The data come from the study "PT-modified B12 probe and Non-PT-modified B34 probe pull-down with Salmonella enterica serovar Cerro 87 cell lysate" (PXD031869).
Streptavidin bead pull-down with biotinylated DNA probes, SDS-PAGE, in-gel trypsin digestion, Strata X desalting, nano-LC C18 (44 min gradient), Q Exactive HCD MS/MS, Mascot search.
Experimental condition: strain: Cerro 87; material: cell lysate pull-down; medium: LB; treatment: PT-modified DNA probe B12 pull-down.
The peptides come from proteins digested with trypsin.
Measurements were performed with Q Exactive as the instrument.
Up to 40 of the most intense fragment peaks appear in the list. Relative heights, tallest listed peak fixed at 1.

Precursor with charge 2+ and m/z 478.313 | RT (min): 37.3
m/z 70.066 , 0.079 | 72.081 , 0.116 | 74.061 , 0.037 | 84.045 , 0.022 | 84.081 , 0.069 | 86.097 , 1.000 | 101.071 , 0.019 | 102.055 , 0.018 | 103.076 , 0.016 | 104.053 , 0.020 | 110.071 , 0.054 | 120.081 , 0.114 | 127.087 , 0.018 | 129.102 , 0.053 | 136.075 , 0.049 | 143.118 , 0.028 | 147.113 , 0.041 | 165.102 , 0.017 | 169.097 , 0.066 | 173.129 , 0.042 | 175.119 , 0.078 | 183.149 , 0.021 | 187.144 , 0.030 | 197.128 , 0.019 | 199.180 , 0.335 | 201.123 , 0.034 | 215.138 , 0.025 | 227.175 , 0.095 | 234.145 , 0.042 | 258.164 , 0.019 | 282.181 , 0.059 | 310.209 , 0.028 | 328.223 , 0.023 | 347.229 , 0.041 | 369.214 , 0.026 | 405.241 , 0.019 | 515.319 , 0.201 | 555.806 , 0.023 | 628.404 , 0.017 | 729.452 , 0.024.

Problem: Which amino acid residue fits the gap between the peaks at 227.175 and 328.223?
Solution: A residue mass of 101.048, that of threonine (T), matches the observed gap of 101.048.

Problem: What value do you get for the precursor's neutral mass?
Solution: 954.611 Da, obtained as 2 × (m/z − 1.00728).

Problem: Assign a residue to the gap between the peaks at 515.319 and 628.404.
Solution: It works out to 113.085, which fits leucine or isoleucine (L/I) (residue mass 113.084).

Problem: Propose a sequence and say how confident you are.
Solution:
* LLTLPALSK: 0.99

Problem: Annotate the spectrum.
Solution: 70.066 (P immonium), 74.061 (T immonium), 84.081 (K-NH3 immonium), 86.097 (L/I immonium), 129.102 (y1-H2O), 147.113 (y1), 169.097 (int(PA)), 187.144 (int(LT-CO)), 197.128 (int(LT-H2O)), 199.180 (a2), 201.123 (y4-NH3 2+), 215.138 (int(LT)), 227.175 (b2), 234.145 (y2), 258.164 (y5 2+), 282.181 (int(LPA)), 310.209 (b3-H2O), 328.223 (b3), 347.229 (y3), 369.214 (int(PALS)), 515.319 (y5), 628.404 (y6), 729.452 (y7)

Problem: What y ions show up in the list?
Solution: y1, y2, y3, y5, y6 and y7.

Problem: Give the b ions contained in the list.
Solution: b2 and b3.

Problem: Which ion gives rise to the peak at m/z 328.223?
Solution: m/z 328.223 corresponds to b3, i.e. the first 3 residues (LLT), charge 1+.